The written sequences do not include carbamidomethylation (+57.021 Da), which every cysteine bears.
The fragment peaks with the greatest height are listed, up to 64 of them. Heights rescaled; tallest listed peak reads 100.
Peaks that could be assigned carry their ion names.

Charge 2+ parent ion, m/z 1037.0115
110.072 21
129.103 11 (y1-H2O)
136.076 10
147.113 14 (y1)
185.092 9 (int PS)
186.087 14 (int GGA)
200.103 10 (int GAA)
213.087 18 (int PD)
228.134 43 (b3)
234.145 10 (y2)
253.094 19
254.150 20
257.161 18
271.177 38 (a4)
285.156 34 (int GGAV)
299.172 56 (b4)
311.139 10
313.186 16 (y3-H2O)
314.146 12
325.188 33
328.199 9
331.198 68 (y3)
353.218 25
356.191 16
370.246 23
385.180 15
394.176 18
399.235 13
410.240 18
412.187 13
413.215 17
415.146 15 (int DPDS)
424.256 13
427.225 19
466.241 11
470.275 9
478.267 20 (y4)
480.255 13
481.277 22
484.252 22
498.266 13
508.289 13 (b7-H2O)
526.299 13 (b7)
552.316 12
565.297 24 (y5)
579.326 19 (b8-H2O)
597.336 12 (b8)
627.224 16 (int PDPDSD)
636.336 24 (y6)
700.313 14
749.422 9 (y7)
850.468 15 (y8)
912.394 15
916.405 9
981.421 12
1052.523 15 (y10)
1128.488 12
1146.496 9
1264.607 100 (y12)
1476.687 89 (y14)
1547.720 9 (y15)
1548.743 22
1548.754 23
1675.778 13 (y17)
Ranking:
#1 LGGAVGAAPDPDSDTLASFPSK (0.99)
Calculated mass: 2072.0062 Da | Explained intensity: 57% | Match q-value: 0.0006 | Measured neutral mass: 2072.008 Da

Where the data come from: Species in the dataset: Spodoptera frugiperda and Trichoplusia ni. Experimental condition: strain: Sf21; material: cells; extract: tryptic peptides, high pH reversed-phase prefractionated; method: MaxQuant Andromeda peak list, HCD FTMS. Peptides were generated by digestion with trypsin. Multiply charged fragments may be listed at their singly charged m/z, since the data were charge-deconvoluted.